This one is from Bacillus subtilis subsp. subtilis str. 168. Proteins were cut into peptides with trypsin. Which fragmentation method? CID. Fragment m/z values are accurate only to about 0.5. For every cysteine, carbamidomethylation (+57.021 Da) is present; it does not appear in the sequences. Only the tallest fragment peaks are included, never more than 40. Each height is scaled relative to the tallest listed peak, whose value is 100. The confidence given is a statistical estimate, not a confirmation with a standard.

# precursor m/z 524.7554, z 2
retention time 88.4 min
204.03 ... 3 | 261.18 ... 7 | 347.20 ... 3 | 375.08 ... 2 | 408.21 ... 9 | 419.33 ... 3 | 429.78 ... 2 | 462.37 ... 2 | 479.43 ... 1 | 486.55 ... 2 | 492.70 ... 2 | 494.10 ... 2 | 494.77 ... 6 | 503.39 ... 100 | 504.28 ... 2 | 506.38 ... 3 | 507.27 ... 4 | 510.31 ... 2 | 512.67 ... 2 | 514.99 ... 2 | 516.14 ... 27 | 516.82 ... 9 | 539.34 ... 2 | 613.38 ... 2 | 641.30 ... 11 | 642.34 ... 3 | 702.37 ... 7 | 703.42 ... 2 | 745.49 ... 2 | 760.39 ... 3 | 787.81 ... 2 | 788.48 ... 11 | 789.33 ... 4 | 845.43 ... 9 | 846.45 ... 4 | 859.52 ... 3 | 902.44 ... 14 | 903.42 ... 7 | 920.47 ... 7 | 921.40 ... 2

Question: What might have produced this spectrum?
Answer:
* (carb)-FRYMFGGK (prob. 85%)

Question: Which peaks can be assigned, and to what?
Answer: 204.03 (y2 +GK), 261.18 (y3 +G), 408.21 (y4 +F), 539.34 (y5 +M), 702.37 (y6 +Y), 347.20 (b2 +(carb)-FR), 510.31 (b3 +Y), 641.30 (b4 +M), 788.48 (b5 +F), 845.43 (b6 +G), 902.44 (b7 +G), 760.39 (a5), 642.34 (b4 13C), 703.42 (y6 13C), 789.33 (b5 13C), 846.45 (b6 13C), 903.42 (b7 13C)